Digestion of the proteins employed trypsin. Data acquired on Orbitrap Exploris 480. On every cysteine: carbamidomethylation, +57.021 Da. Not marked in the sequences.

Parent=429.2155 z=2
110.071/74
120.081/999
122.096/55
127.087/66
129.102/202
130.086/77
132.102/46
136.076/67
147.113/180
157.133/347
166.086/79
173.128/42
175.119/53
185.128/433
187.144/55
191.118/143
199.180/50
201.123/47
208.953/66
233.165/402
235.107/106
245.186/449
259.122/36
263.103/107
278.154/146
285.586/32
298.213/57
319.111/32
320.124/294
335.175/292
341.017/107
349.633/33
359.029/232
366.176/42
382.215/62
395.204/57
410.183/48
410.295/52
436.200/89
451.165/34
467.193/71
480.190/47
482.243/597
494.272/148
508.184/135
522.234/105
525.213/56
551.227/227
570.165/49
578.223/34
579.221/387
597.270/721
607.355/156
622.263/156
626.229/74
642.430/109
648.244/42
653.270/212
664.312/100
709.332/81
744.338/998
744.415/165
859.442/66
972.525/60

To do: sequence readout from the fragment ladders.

The precursor, m/z 429.2155 with charge state 2+, has neutral mass 856.416 Da.

y ladder (C-terminus first), start = water + proton (19.018):
y1 147.113: +128.095 = K
y2 278.154: +131.041 = M
y3 335.175: +57.021 = G
y4 482.243: +147.068 = F
y5 597.270: +115.027 = D
y6 744.338: +147.068 = F
MH+ exceeds the last y ion by 113.09, corresponding to L/I

The peptide that matches is LFDFGMK, with a calculated mass of 856.415 Da. The masses do not tell L from I, so that choice is not read from the ladders.

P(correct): 0.99
Fragment ions:
m/z 147.113: y(1)
m/z 278.154: y(2)
m/z 335.175: y(3)
m/z 482.243: y(4)
m/z 597.270: y(5)
m/z 744.338: y(6)
m/z 129.102: y(1)-H2O
m/z 130.086: y(1)-NH3
m/z 233.165: a(2)
m/z 235.107: int(FD-CO)
m/z 263.103: int(FD)
m/z 320.124: int(DFG)
m/z 451.165: int(DFGM)
m/z 467.193: int(FDFG)
m/z 120.081: imm F